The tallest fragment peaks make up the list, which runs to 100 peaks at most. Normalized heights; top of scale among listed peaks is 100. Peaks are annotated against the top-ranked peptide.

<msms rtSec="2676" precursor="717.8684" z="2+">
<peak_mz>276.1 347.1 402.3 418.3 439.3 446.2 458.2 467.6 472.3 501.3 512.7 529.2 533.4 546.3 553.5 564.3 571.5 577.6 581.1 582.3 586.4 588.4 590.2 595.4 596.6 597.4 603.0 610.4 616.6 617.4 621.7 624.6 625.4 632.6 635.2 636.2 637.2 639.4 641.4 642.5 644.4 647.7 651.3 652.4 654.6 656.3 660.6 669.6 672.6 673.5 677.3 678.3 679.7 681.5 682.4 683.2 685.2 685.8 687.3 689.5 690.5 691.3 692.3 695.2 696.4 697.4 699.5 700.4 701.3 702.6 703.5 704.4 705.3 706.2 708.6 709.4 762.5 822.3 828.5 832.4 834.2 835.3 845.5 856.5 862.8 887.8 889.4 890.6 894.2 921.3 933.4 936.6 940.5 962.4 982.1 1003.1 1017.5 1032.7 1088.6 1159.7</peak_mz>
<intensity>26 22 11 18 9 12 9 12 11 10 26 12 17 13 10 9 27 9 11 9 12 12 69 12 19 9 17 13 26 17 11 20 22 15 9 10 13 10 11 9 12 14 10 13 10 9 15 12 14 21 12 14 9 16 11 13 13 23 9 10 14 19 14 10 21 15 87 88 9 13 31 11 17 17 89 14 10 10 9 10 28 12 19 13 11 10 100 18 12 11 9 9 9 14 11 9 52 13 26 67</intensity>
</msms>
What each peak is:
y4+ 446.2
y5+ 533.4
y6+ 590.2
y7+ 703.5
y8+ 832.4
y9+ 889.4
y10+ 1017.5
y11+ 1088.6
y12+ 1159.7
b2+ 276.1
b3+ 347.1
b4+ 418.3
b5+ 546.3
b8+ 845.5
b5-NH3+ 529.2
parent-H2O++ 708.6
y7+ isotope 704.4
y9+ isotope 890.6
ID: FQAAQGELGSALSR
Confidence: 99%
Formula: C61H99N19O21; Share of listed intensity explained: 33%; Bonds covered: 9 of 13; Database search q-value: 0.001

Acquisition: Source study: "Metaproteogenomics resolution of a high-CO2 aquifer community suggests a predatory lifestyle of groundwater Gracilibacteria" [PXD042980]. Recorded for this sample: organism: groundwater microbial community; material: filtered groundwater biomass; setting: high-CO2 cold-water geyser groundwater; extract: SDS protein extract, in-gel tryptic digest. Digest: trypsin. Run on LTQ Orbitrap Elite, fragmented with CID. Fragment m/z values are accurate only to about 0.5.